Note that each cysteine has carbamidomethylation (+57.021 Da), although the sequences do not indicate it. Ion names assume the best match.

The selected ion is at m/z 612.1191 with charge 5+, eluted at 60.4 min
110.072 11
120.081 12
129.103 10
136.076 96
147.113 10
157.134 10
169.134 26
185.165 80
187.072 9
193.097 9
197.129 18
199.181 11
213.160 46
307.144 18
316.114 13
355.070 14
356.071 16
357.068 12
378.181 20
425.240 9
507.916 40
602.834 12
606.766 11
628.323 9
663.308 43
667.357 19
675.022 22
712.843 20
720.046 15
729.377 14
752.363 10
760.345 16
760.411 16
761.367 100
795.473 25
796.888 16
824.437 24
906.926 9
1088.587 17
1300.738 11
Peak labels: y(1) = 147.113, y(2) = 307.144, y(3) = 378.181, y(5) = 628.323, y(10)^2 = 606.766, y(11)^2 = 663.308, y(12)^2 = 712.843, y(13)^2 = 761.367, y(13)^3 = 507.916, y(14)^2 = 796.888, y(16)^2 = 906.926, b(2) = 213.160, b(13) = 1300.738, y(1)-H2O = 129.103, y(13)-H2O^2 = 752.363, a(2) = 185.165, int. PV-CO = 169.134, int. PV = 197.129, int. PVLD = 425.240, imm. H = 110.072, imm. Y = 136.076
Suggested sequence: VIILNHPGQISAGYAPVLDCHTAHIACK via the M+1 peak [90%]
Modified residues: only the fixed ones | Molecular formula: C135H215N39O38S2 | Explained intensity: 68% | Cleavages seen: 12 of 27 | Source protein: Elongation factor 1-alpha 1 (EEF1A1, P68104) | Location: 344-371

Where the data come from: The biological source of the sample is Homo sapiens. Sample details: material: kidney tissue; method: LC-MS/MS, Q Exactive HF. The experiment used HCD for fragmentation.